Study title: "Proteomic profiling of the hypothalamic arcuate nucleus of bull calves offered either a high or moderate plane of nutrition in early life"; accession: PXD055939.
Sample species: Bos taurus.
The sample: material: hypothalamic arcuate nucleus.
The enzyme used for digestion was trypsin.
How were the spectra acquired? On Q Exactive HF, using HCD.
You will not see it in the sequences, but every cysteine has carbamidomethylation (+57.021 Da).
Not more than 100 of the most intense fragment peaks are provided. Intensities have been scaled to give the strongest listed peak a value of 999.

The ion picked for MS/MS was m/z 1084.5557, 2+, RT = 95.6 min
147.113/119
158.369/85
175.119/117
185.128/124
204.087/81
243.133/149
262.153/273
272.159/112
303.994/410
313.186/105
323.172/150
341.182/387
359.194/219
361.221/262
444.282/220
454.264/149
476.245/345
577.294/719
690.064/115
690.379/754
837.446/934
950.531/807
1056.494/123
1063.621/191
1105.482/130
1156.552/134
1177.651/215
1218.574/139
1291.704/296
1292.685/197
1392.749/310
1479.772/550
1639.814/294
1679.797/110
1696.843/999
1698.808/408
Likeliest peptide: IASSIGCSTNNILFLTDVSR
Conf.: 99%
Calculated mass: 2167.0943 Da; Explained intensity: 79%; Bonds covered: 18 of 19; Neutral mass: 2167.097 Da; Residues whose order the peaks leave open: I1-A2
Interpreted peaks:
y1: 175.119
b2: 185.128
y2: 262.153
b3: 272.159
b4-H2O: 341.182
b4: 359.194
y3: 361.221
b5-H2O: 454.264
y4: 476.245
y5: 577.294
y6: 690.379
y7: 837.446
y8: 950.531
y9: 1063.621
b11: 1105.482
y10: 1177.651
b12: 1218.574
y11: 1291.704
y12: 1392.749
y13: 1479.772
y14: 1639.814
y15-NH3: 1679.797
y15: 1696.843